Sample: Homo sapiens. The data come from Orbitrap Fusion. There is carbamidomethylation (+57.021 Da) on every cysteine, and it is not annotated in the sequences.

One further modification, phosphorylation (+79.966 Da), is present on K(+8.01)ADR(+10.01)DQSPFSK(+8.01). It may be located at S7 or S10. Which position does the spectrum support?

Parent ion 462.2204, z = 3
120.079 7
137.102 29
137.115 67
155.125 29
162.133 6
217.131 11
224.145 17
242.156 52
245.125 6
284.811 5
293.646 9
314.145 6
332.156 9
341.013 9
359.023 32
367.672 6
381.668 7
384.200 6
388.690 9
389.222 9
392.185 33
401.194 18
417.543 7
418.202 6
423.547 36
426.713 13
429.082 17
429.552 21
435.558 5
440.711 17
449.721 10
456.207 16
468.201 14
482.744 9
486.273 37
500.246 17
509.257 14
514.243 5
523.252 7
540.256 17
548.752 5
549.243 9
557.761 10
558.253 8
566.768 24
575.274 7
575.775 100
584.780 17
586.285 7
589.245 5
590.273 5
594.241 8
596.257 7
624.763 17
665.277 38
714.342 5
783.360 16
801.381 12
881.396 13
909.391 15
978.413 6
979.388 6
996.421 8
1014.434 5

There is a fit between y2 at 242.156, y3 at 389.222 and y4 at 486.273 and S7, and none between y2 at 242.156, y3 at 389.222 and y4 at 486.273 and S10. The answer is S7, corresponding to K(+8.01)ADR(+10.01)DQS(+79.97)PFSK(+8.01).

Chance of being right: 99%
Peak assignments: 120.079 Imm-F | 137.115 y1-H2O | 155.125 y1 | 217.131 int PF-CO | 224.145 y2-H2O | 242.156 y2 | 245.125 int PF | 314.145 int PFS-H2O | 332.156 int PFS | 389.222 y3 | 401.194 b7-H3PO4²⁺ | 429.552 prec-H3PO4³⁺ | 449.721 b8-H3PO4²⁺ | 456.207 prec-H2O³⁺ | 468.201 int ADR(+10.01)D | 482.744 y8-H3PO4²⁺ | 486.273 y4 | 523.252 b9-H3PO4²⁺ | 540.256 y9-H3PO4²⁺ | 566.768 b10-H3PO4²⁺ | 575.775 y10-H3PO4²⁺ | 589.245 y9²⁺ | 624.763 y10²⁺ | 801.381 b7-H3PO4 | 979.388 b8-NH3 | 996.421 b8